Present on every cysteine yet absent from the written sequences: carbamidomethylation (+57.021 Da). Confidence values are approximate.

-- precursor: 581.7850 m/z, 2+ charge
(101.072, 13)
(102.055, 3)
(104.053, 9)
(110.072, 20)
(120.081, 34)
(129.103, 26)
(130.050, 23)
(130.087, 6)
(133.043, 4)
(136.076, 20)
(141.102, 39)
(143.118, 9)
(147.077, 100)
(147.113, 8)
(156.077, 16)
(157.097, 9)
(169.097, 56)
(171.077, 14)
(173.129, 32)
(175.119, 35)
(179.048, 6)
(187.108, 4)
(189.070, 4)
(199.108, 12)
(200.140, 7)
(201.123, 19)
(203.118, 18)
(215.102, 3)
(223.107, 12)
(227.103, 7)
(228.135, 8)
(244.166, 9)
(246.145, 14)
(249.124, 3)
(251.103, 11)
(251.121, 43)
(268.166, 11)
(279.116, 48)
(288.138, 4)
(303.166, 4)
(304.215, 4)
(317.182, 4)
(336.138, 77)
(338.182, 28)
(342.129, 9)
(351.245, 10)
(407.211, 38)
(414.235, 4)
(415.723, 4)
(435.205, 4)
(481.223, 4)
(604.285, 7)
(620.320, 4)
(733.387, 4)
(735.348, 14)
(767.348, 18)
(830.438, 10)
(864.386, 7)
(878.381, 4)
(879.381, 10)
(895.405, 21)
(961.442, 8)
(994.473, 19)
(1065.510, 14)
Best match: PAVQYQWDR
Match probability: 99%
Modified residues: none | Theoretical neutral mass: 1161.5567 Da | Precursor error: -1.1 ppm | Share of listed intensity explained: 24% | Bonds covered: 6 of 8 | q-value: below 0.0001 | Protein: Endothelial cell-selective adhesion molecule (ESAM, Q96AP7) | Protein positions: 181-189 | Organism: Homo sapiens
What each peak is:
(101.072, 13) imm Q
(102.055, 3) unknown
(104.053, 9) unknown
(110.072, 20) unknown
(120.081, 34) unknown
(129.103, 26) unknown
(130.050, 23) unknown
(130.087, 6) unknown
(133.043, 4) unknown
(136.076, 20) imm Y
(141.102, 39) a2
(143.118, 9) unknown
(147.077, 100) unknown
(147.113, 8) unknown
(156.077, 16) unknown
(157.097, 9) unknown
(169.097, 56) b2
(171.077, 14) unknown
(173.129, 32) unknown
(175.119, 35) y1
(179.048, 6) unknown
(187.108, 4) unknown
(189.070, 4) unknown
(199.108, 12) unknown
(200.140, 7) unknown
(201.123, 19) unknown
(203.118, 18) unknown
(215.102, 3) unknown
(223.107, 12) unknown
(227.103, 7) unknown
(228.135, 8) unknown
(244.166, 9) unknown
(246.145, 14) unknown
(249.124, 3) unknown
(251.103, 11) unknown
(251.121, 43) unknown
(268.166, 11) b3
(279.116, 48) unknown
(288.138, 4) unknown
(303.166, 4) unknown
(304.215, 4) unknown
(317.182, 4) unknown
(336.138, 77) unknown
(338.182, 28) unknown
(342.129, 9) unknown
(351.245, 10) unknown
(407.211, 38) unknown
(414.235, 4) unknown
(415.723, 4) unknown
(435.205, 4) unknown
(481.223, 4) unknown
(604.285, 7) y4
(620.320, 4) unknown
(733.387, 4) unknown
(735.348, 14) unknown
(767.348, 18) y5
(830.438, 10) unknown
(864.386, 7) unknown
(878.381, 4) y6-NH3
(879.381, 10) unknown
(895.405, 21) y6
(961.442, 8) unknown
(994.473, 19) y7
(1065.510, 14) y8

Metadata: The sample originates from Homo sapiens. Experimental condition: material: brain microvessels; extract: tryptic peptides (FASP). Proteins were subjected to digestion with trypsin. Instrument: Q Exactive HF (fragmentation by HCD).